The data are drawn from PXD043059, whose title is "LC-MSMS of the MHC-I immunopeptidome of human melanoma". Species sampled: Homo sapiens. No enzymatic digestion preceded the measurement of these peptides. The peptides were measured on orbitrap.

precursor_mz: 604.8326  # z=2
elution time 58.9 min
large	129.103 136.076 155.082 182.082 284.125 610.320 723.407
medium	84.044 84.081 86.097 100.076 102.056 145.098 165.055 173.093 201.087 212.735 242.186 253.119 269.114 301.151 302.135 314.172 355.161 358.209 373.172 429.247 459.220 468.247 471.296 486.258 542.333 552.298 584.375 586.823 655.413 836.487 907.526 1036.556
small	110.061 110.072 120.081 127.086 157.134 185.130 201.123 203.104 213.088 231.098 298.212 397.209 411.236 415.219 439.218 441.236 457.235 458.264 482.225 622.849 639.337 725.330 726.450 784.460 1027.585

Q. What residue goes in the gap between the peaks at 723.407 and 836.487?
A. The interval measures 113.080 and matches leucine or isoleucine (L/I), residue mass 113.084.

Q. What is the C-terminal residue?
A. Y (tyrosine).

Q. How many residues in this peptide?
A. A total of 12 residues.

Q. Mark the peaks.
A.
182.082: y1 +Y
253.119: y2 +A
482.225: y5 +TGA
610.320: y6 +K
723.407: y7 +L
836.487: y8 +L
907.526: y9 +A
173.093: b2 +AT
302.135: b3 +E
373.172: b4 +A
486.258: b5 +L
1027.585: b11
155.082: b2-H2O
284.125: b3-H2O
355.161: b4-H2O
468.247: b5-H2O
145.098: a2
458.264: a5
157.134: internal AL-CO
185.130: internal AL
201.087: internal EA
203.104: internal TE-CO
213.088: internal TE-H2O
231.098: internal TE
242.186: internal LK
298.212: internal ALL
301.151: internal TGAA
314.172: internal EAL
358.209: internal KTGA
415.219: internal TEAL
84.044: E-H2O immonium
84.081: K-NH3 immonium
86.097: L/I immonium
102.056: E immonium
136.076: Y immonium

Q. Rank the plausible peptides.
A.
1) ATEALLKTGAAY (99%)

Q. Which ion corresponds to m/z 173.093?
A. Assignment for m/z 173.093: b2, i.e. the first 2 residues (AT), charge 1+.

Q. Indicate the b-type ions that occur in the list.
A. b2, b3, b4, b5 and b11.

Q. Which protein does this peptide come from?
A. Nondiscriminating glutamyl-tRNA synthetase EARS2, mitochondrial (EARS2, Q5JPH6), residues 127 to 138.

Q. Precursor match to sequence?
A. The calculated value is m/z 604.8297, and the resulting error is +4.8 ppm.